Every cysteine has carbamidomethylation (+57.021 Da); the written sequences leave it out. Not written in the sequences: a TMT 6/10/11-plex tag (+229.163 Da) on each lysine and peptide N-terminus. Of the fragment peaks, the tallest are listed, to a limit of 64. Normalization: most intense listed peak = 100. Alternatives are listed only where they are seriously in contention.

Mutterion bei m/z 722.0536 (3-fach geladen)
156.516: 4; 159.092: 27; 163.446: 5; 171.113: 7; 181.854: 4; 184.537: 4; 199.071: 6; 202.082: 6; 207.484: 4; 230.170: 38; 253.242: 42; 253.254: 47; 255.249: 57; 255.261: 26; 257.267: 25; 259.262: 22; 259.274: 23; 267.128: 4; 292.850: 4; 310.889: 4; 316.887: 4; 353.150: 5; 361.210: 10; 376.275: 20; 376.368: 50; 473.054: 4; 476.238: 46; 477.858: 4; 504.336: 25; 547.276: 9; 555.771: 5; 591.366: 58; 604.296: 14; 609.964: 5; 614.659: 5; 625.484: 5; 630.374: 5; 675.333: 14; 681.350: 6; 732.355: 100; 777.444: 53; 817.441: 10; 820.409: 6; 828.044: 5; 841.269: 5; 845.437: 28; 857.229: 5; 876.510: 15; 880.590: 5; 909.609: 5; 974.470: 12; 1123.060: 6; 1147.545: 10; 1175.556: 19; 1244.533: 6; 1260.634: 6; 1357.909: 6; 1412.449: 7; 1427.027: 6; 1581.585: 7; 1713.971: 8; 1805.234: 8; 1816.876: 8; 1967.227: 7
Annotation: 159.092 -> imm W, 171.113 -> GL internal, 202.082 -> SN internal, 230.170 -> whole tag, 361.210 -> b1, 376.275 -> y1, 476.238 -> b2, 504.336 -> y2, 547.276 -> b3, 591.366 -> y3, 604.296 -> b4, 675.333 -> b5, 732.355 -> b6, 777.444 -> y4, 817.441 -> a7, 845.437 -> b7, 876.510 -> y5, 1175.556 -> b10
Leading candidate: MN[+0.9840]AGAGLESNLVWSQK
How sure: very strong
Mass error: -0.5 ppm
Share of listed intensity explained: 49%
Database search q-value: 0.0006
Organism: Mytilus galloprovincialis
Precursor neutral mass: 2163.139 Da
Stretches of unproven order: E8-N10

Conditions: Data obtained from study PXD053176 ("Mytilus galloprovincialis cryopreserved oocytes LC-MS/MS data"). The material is from Mytilus galloprovincialis. Experimental condition: material: oocytes; multiplexed conditions: seawater control, DMSO 1.5 M, ethylene glycol 1.5 M, each cryoprotectant with flash freezing or monitored slow freezing; fraction: 6. Protease used: trypsin. Data acquired on LTQ Orbitrap Elite.